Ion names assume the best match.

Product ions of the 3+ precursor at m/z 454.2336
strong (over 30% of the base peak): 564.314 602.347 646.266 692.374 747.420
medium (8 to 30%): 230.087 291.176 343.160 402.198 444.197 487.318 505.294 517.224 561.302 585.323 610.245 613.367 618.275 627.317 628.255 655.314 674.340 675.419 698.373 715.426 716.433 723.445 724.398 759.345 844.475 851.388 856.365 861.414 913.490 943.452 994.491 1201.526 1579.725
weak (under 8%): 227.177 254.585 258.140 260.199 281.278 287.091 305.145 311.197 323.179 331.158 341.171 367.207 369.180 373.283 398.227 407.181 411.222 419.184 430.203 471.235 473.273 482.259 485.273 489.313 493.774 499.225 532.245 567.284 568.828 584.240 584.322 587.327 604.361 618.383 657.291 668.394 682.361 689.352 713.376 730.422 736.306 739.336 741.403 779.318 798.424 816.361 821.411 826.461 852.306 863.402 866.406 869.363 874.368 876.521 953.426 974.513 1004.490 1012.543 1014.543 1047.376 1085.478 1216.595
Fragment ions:
y2 +IK 260.199
y3 +L 373.283
y4 +N 487.318
y5 +D 602.347
y6 +L 715.426
y7 +E 844.475
b3 +SDK 331.158
b5 +GE 517.224
b6 +E 646.266
b7 +L 759.345
b8 +D 874.368
y5-NH3 585.323
y7-H2O 826.461
y9-H2O 1012.543
b6-H2O 628.255
b8-H2O 856.365
internal LDN 343.160
Candidate peptides:
- SDKGEELDNLIK: 0.99
Matched intensity: 31%
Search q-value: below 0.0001
Organism: Homo sapiens
Precursor neutral mass: 1359.679 Da
Stretches of unproven order: S1-K3, G4-E5, I11-K12

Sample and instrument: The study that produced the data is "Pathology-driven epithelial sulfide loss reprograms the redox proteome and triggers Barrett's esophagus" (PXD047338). This one is from Homo sapiens. Conditions of this sample: material: esophageal biopsy. The peptides come from proteins digested with trypsin. Tandem mass spectra were obtained on timsTOF Pro 2.